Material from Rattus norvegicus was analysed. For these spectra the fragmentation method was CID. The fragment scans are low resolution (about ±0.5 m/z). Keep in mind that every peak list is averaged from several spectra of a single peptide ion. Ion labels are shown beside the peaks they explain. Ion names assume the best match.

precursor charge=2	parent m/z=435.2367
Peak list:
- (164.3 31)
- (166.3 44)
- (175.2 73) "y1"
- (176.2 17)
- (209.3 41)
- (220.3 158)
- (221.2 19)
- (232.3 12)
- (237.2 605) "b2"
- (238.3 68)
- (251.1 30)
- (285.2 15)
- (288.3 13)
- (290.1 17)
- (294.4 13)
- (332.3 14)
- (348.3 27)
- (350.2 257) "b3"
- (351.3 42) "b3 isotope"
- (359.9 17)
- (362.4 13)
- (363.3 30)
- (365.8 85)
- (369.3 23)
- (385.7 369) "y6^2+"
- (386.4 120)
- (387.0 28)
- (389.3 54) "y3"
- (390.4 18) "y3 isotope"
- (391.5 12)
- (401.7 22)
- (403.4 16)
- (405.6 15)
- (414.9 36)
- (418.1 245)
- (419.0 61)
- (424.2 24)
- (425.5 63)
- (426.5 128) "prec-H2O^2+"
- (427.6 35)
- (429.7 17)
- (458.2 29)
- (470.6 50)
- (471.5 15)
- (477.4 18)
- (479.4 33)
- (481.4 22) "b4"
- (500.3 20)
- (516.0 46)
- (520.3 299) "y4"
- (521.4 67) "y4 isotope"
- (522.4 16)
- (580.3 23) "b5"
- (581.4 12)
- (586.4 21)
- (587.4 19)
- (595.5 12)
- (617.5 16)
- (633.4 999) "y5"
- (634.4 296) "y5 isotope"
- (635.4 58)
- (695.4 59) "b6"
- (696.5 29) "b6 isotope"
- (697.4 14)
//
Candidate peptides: {"VHLMVDR": 0.99}
Modifications: none
Formula: C37H64N12O10S
Explained intensity: 65%
Taxon: Rattus norvegicus